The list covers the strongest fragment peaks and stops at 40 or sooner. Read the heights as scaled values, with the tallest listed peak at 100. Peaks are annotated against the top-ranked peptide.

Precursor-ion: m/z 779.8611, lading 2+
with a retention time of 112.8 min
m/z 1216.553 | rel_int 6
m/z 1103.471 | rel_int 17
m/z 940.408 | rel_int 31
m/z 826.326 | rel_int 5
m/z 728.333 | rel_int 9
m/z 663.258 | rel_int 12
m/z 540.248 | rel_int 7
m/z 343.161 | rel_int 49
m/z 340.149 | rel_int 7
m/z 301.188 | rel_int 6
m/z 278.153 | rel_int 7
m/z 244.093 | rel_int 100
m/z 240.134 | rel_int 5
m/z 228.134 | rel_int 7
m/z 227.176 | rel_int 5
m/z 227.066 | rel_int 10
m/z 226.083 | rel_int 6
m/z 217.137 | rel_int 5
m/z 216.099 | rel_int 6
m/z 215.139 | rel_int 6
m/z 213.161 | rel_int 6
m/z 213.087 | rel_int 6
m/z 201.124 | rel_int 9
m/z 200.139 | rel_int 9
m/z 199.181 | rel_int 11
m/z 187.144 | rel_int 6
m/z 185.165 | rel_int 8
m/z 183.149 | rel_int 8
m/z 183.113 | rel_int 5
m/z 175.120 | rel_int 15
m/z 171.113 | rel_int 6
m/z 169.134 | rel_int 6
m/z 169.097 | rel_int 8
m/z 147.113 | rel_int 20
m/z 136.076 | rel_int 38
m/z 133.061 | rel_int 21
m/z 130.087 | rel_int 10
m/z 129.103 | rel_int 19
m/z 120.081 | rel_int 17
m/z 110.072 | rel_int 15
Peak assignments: 147.113 [y1 +K]; 278.153 [y2 +M]; 540.248 [y4 +FD]; 728.333 [y6 +TS]; 940.408 [y8 +PD]; 1103.471 [y9 +Y]; 1216.553 [y10 +I]; 244.093 [b2 +DQ]; 343.161 [b3 +V]; 129.103 [y1-H2O]; 130.087 [y1-NH3]; 826.326 [y7-NH3]; 226.083 [b2-H2O]; 227.066 [b2-NH3]; 216.099 [a2]; 185.165 [int VI-CO]; 200.139 [int QV-CO]; 213.087 [int PD]; 213.161 [int VI]; 228.134 [int QV]; 663.258 [int PDTSFD]; 120.081 [imm(F)]; 136.076 [imm(Y)]
Candidates, best first:
  DQVIYPDTSFDMK [0.99]
Molecular formula: C69H103N15O24S | Calculated mass: 1557.7021 Da | Bond coverage: 8 of 12 | Protein's organism: Caenorhabditis elegans | Neutral mass: 1557.708 Da

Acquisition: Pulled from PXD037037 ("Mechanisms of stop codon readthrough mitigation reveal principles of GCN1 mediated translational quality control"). Organisms in this study: Caenorhabditis elegans and Homo sapiens. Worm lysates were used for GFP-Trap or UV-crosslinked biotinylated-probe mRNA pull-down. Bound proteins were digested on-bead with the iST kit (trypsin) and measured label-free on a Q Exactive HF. Peptides were produced with trypsin as the protease. Instrument: Q Exactive HF (fragmentation by HCD).